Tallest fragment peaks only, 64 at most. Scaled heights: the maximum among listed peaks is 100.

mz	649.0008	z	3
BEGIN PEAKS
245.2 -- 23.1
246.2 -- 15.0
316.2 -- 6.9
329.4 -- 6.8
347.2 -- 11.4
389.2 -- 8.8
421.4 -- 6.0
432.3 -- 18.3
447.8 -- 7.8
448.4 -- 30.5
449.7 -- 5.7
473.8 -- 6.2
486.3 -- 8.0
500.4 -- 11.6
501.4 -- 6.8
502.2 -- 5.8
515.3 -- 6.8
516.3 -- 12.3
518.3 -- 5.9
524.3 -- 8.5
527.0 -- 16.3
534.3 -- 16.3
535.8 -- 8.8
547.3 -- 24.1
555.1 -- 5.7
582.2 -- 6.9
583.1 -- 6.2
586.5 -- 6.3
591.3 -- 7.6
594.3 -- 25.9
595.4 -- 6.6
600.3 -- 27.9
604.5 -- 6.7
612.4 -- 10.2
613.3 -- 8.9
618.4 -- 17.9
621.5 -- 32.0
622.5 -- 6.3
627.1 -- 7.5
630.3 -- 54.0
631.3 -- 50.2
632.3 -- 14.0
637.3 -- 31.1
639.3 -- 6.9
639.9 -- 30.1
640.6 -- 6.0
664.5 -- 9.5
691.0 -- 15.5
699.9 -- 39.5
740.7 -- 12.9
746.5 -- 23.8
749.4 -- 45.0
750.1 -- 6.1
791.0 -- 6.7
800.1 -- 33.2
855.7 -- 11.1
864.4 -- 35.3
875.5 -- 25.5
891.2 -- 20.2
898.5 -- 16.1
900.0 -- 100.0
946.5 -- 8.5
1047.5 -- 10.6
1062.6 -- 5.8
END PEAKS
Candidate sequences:
#1 KEEVNQGLTAEQAVTEAK (confidence 0.99)
Modifications: none
Chemical formula: C81H137N23O32
Calculated monoisotopic mass: 1943.9800 Da
Error: +0.3 ppm
Matched intensity: 55%
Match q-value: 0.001
Observed mass: 1943.981 Da
Residues whose order the peaks leave open: K1-V4, N5-L8
Fragment annotation: y3 (347.2) | y4 (448.4) | b8^2 (449.7) | y9^2 (473.8) | b4 (486.3) | b9^2 (500.4) | y10-18^2 (515.3) | y10^2 (524.3) | b10-18^2 (527.0) | b10^2 (535.8) | y5 (547.3) | b5 or b11^2 (600.3) | y6 (618.4) | b12^2 or y13-18^2 (664.5) | b13-18^2 (691.0) | b13^2 (699.9) | b14-18^2 (740.7) | y7 (746.5) | b14^2 (749.4) | b15-18^2 (791.0) | b15^2 (800.1) | b16-18^2 (855.7) | b16^2 (864.4) | y8 (875.5) | b17-18^2 (891.2) | b8 (898.5) | b17^2 (900.0) | y9 (946.5) | y10 (1047.5)

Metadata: The biological source of the sample is Bacteroides thetaiotaomicron. Recorded for this sample: strain: 3731. Digestion protease: trypsin. Instrument of acquisition: LTQ Orbitrap Classic. Low-resolution MS/MS; allow 0.5 m/z on fragment masses.